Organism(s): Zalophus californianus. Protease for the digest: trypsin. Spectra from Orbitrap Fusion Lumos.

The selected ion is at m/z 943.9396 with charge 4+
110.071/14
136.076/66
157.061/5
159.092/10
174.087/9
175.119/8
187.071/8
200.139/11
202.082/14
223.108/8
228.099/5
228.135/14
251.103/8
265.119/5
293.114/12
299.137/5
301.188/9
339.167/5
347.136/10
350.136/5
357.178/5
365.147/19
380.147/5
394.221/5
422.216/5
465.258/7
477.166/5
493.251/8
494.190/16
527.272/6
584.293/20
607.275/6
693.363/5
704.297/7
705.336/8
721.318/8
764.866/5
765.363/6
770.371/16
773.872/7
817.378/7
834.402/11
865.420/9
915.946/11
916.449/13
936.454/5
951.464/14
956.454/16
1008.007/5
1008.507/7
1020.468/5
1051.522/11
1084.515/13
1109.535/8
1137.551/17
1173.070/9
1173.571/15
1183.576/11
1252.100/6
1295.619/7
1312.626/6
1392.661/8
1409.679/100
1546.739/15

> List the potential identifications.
{"NSYELNIGEYSGTAGDSLAGNLHPEVQWWGSHQR": "99%"}

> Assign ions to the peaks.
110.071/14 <H immonium>
136.076/66 <Y immonium>
157.061/5 <?>
159.092/10 <W immonium>
174.087/9 <a2>
175.119/8 <y1>
187.071/8 <internal-GE>
200.139/11 <internal-LN-CO>
202.082/14 <b2>
223.108/8 <internal-SY-CO>
228.099/5 <?>
228.135/14 <internal-LN>
251.103/8 <internal-SY>
265.119/5 <internal-YE-CO>
293.114/12 <internal-YE>
299.137/5 <?>
301.188/9 <?>
339.167/5 <internal-ELN-H2O>
347.136/10 <b3-H2O>
350.136/5 <internal-GEY>
357.178/5 <internal-ELN>
365.147/19 <b3>
380.147/5 <internal-SYE>
394.221/5 <?>
422.216/5 <internal-GNLH>
465.258/7 <?>
477.166/5 <b4-NH3>
493.251/8 <?>
494.190/16 <b4>
527.272/6 <y4>
584.293/20 <y5>
607.275/6 <b5>
693.363/5 <?>
704.297/7 <b6-NH3>
705.336/8 <y11 2+>
721.318/8 <b6>
764.866/5 <y12-H2O 2+>
765.363/6 <y12-NH3 2+>
770.371/16 <y6>
773.872/7 <y12 2+>
817.378/7 <b7-NH3>
834.402/11 <b7>
865.420/9 <?>
915.946/11 <y15 2+>
916.449/13 <y15 2+ M+1>
936.454/5 <?>
951.464/14 <y16 2+>
956.454/16 <y7>
1008.007/5 <y17 2+>
1008.507/7 <y17 2+ M+1>
1020.468/5 <b9>
1051.522/11 <y18 2+>
1084.515/13 <y8>
1109.535/8 <?>
1137.551/17 <y20 2+>
1173.070/9 <y21 2+>
1173.571/15 <y21 2+ M+1>
1183.576/11 <y9>
1252.100/6 <y23 2+>
1295.619/7 <y24 2+>
1312.626/6 <y10>
1392.661/8 <y11-NH3>
1409.679/100 <y11>
1546.739/15 <y12>